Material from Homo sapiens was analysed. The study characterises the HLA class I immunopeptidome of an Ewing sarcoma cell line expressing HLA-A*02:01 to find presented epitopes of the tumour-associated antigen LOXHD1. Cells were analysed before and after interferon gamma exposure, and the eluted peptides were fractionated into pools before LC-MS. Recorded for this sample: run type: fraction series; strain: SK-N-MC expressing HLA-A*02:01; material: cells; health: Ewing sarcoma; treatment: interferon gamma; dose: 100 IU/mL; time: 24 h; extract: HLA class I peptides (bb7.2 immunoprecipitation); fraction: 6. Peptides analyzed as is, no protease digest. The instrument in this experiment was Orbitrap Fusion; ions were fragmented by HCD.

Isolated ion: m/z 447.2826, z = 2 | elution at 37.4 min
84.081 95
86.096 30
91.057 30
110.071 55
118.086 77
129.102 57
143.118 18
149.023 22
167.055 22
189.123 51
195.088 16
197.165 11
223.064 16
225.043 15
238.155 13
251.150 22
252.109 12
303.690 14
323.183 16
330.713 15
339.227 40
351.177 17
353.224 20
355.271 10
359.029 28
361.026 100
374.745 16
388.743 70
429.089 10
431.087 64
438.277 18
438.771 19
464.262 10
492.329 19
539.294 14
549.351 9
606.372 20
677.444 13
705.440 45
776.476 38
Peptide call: KLLHGGVAV
ID confidence: firm, 99%
Modifications: none; Precursor mass error: +1.4 ppm; Share of listed intensity explained: 59%; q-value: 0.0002; Species: Homo sapiens; Neutral mass: 892.551 Da
Peaks accounted for:
y1 118.086
y2 189.123
y6 539.294
b3 355.271
b4 492.329
b5 549.351
b6 606.372
b6^2 303.690
b7 705.440
b7^2 353.224
b8 776.476
b8^2 388.743
b4-NH3^2 238.155
a7 677.444
prec-H2O^2 438.277
prec-NH3^2 438.771
int(HG) 195.088
int(LH) 251.150
int(HGG) 252.109
int(HGGV) 351.177
Imm-K-NH3 84.081
Imm-L/I 86.096
Imm-H 110.071